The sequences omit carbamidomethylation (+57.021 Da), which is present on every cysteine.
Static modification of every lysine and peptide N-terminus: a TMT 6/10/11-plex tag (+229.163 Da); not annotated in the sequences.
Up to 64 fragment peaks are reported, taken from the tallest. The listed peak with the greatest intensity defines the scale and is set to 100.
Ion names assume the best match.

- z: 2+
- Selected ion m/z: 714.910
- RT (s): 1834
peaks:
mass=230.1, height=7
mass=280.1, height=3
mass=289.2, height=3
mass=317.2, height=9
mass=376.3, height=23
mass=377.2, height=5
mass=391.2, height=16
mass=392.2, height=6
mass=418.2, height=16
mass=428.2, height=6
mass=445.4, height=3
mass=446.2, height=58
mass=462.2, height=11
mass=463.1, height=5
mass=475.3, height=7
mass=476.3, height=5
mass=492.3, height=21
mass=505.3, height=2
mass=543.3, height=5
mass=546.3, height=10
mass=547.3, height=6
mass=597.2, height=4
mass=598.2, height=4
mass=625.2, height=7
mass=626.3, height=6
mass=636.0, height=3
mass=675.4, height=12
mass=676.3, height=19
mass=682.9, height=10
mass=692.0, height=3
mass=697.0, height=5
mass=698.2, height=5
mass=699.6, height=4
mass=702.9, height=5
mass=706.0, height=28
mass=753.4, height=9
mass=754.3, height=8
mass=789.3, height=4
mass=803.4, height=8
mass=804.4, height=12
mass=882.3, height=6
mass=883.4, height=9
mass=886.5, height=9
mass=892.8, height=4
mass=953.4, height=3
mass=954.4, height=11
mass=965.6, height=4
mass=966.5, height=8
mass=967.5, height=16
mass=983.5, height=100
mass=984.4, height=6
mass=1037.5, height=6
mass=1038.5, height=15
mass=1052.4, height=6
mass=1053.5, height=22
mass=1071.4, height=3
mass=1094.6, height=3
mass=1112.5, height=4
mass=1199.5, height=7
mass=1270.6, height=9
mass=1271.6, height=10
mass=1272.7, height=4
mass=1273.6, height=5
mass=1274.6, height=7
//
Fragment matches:
376.3: y1
505.3: y2
676.3: y4
789.3: y5
886.5: y6
983.5: y7
492.3: y7^2
1112.5: y8
317.2: b1
446.2: b2
543.3: b3
753.4: b5
1053.5: b8
965.6: y7-H2O
966.5: y7-NH3
1094.6: y8-H2O
428.2: b2-H2O
289.2: a1
418.2: a2
706.0: prec-H2O^2
377.2: y1 13C
984.4: y7 13C
Peptide: SEPPLGNEK
ID confidence: 0.99
Mods: only the fixed ones; Matched intensity: 55%; Backbone bonds with an ion: 7 of 8; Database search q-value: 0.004; Species: Homo sapiens; Precursor neutral mass: 1427.805 Da; Order not fixed by the main ion series: G6-N7

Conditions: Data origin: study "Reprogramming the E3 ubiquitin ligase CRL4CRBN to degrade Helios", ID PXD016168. Sample from Homo sapiens. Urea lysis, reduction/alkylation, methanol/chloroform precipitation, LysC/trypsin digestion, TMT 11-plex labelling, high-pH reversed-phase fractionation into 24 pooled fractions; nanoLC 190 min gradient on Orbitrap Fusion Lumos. Conditions of this sample: run type: fraction series; strain: Jurkat; material: cells; health: T-cell acute lymphoblastic leukemia cell line; time: 4 hours; tmt channels: vehicle (DMSO) x3, ALV1 1 µM, ALV2 1 µM; fraction: 1. The protein sample was treated with trypsin for digestion. Spectra were acquired by CID fragmentation; the instrument was Orbitrap Fusion Lumos. Fragment masses are of low resolution, good to about 0.5 m/z.